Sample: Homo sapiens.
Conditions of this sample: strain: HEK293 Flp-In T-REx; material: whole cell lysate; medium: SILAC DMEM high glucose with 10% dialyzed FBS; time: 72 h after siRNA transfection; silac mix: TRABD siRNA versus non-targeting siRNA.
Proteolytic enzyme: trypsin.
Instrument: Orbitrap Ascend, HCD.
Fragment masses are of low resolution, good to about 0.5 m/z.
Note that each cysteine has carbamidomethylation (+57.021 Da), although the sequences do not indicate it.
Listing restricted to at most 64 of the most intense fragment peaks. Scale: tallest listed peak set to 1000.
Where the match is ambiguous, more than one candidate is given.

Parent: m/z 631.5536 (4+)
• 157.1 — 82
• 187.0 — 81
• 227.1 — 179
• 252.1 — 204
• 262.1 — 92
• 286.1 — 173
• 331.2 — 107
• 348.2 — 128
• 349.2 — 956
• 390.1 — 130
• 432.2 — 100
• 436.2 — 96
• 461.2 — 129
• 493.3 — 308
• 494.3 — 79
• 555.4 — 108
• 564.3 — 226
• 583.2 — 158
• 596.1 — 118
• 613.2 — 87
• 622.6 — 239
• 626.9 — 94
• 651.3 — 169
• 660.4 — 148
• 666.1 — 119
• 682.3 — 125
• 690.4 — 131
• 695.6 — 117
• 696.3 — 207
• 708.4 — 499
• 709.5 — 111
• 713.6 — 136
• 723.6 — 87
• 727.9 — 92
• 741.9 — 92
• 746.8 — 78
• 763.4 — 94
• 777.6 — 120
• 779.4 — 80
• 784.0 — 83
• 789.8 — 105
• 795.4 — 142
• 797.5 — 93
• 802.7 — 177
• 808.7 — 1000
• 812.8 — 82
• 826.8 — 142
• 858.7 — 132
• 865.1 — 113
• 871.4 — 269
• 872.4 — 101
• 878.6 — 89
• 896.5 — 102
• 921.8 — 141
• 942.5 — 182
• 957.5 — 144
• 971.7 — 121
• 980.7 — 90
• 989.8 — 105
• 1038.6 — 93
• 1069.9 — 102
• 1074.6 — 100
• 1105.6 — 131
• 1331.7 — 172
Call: VGEVCHITCK(+8.01)PEYAYGSAGSPPK(+8.01) - almost certain
Molecular formula: C97[13C]12H167N25[15N]4O35S2
Theoretical neutral mass: 2522.1905 Da
Mass error: -2.1 ppm
Share of listed intensity explained: 59%
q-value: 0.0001
Protein's organism: Homo sapiens
Measured neutral mass: 2522.185 Da
Residues the ladder does not order: C5-H6, C9-K10, P11-E12, P22-K23
Peak annotations: 252.1 is y2, 349.2 is y3, 436.2 is y4, 493.3 is y5, 564.3 is y6, 651.3 is y7, 708.4 is y8, 871.4 is y9, 942.5 is y10, 1105.6 is y11, 1331.7 is y13, 865.1 is y16++, 921.8 is y17++, 1069.9 is y19++, 746.8 is y20+++, 808.7 is y22+++, 157.1 is b2, 286.1 is b3, 682.3 is b6, 795.4 is b7, 896.5 is b8, 826.8 is b14++, 980.7 is b17++, 331.2 is y3-H2O, 690.4 is y8-H2O, 494.3 is y5 iso1, 709.5 is y8 iso1, 872.4 is y9 iso1